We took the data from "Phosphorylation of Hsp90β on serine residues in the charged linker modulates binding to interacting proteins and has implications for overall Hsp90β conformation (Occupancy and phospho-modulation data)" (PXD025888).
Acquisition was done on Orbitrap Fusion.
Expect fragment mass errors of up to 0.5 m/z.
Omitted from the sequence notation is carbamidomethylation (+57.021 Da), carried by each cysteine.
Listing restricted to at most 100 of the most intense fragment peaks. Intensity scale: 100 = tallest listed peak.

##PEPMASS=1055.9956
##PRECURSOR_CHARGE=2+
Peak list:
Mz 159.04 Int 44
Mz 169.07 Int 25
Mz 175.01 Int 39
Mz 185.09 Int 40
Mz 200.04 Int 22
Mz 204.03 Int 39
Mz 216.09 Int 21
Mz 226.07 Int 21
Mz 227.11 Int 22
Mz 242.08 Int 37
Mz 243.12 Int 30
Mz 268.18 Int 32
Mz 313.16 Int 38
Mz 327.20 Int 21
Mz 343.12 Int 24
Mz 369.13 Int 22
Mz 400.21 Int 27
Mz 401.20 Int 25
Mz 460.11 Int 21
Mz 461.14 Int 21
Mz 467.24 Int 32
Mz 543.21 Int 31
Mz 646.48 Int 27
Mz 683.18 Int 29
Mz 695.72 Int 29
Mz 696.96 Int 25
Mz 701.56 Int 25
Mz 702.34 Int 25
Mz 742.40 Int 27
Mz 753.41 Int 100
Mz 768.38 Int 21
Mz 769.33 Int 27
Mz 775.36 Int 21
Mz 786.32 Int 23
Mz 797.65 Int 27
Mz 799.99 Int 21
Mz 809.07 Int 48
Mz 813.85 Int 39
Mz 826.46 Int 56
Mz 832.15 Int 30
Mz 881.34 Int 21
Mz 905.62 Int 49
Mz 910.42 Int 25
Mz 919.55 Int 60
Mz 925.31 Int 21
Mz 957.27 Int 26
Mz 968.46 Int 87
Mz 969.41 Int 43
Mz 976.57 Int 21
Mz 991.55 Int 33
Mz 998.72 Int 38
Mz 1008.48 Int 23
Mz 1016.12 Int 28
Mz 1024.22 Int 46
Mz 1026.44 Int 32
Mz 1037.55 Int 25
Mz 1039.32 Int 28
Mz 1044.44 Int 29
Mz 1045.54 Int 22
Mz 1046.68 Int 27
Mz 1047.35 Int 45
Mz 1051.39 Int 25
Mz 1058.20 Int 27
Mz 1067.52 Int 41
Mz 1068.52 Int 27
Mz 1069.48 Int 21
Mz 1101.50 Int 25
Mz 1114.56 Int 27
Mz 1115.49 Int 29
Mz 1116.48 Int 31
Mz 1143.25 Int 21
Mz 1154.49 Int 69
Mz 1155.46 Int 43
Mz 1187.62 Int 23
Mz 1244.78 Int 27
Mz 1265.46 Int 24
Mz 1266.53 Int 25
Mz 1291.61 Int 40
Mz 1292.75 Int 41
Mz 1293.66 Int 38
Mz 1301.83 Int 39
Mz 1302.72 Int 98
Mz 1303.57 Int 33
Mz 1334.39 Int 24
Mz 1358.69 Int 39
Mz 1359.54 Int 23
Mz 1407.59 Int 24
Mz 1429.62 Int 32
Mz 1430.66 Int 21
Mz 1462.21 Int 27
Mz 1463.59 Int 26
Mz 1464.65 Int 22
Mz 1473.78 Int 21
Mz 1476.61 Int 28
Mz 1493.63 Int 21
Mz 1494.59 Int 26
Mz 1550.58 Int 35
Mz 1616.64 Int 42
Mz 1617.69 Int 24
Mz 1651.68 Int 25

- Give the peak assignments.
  {"y1": 185.09, "y2": 313.16, "y4": 543.21, "y6": 753.41, "y7": 881.34, "y8": 968.46, "y9": 1067.52, "y10": 1154.49, "y11": 1291.61, "y11(2+)": 646.48, "y13": 1493.63, "y15": 1651.68, "y15(2+)": 826.46, "y16(2+)": 919.55, "y18(2+)": 998.72, "b4": 460.11, "b9": 957.27, "b10": 1044.44, "a2": 175.01, "immonium W": 159.04, "y8 M+1": 969.41, "b10 M+1": 1045.54, "y9 M+1": 1068.52, "y10 M+1": 1155.46, "y11 M+1": 1292.75}

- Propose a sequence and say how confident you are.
  DSAWGTSDHSVSQPIMVQR[Label:13C(6)15N(4)]
ID confidence: 0.99
Close rivals: none close

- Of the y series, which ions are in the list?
  y1, y2, y4, y6, y7, y8, y9, y10, y11, y13, y15, y16 and y18.

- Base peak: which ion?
  At m/z 753.41 the ion is y6, which denotes the last 6 residues (PIMVQR), charge 1+.

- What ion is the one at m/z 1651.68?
  m/z 1651.68 is labelled y15, which refers to the last 15 residues (GTSDHSVSQPIMVQR), charge 1+.